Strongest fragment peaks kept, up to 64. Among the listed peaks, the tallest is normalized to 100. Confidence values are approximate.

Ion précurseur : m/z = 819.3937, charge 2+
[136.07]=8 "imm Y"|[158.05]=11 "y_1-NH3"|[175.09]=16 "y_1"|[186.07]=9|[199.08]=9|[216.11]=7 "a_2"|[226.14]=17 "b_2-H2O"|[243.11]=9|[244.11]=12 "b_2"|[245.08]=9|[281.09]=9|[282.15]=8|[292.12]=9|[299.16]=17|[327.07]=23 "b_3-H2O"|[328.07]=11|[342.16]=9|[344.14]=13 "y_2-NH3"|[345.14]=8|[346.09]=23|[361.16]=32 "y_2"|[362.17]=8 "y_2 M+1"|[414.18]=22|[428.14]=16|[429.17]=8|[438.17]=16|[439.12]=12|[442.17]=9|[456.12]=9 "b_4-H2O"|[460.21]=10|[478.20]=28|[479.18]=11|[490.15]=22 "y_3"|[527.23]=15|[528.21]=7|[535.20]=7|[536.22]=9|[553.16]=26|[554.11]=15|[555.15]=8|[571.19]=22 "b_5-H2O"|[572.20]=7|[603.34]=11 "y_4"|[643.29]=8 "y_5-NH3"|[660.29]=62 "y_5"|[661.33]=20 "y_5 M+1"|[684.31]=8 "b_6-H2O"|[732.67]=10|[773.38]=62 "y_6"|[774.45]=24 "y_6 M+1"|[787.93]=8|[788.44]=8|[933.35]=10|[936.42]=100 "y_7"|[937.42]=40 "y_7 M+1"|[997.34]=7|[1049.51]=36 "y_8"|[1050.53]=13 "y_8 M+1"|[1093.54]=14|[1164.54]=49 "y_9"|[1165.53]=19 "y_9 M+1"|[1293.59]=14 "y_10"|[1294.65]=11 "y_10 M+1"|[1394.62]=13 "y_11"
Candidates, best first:
  ENTEDIYLGIEWR - 99%
Elemental formula: C73H108N18O25
Intensity explained: 63%
Cleavages seen: 11 of 12
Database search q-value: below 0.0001
Protein: Isocitrate dehydrogenase [NADP] (Tery_0071, Q11A94)
Residues the ladder does not order: E1-N2

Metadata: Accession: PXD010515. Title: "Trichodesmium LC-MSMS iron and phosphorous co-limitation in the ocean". This one is from Trichodesmium erythraeum IMS101. Digestion: trypsin. Note that the instrument was Orbitrap Fusion. Fragment m/z values are accurate only to about 0.5.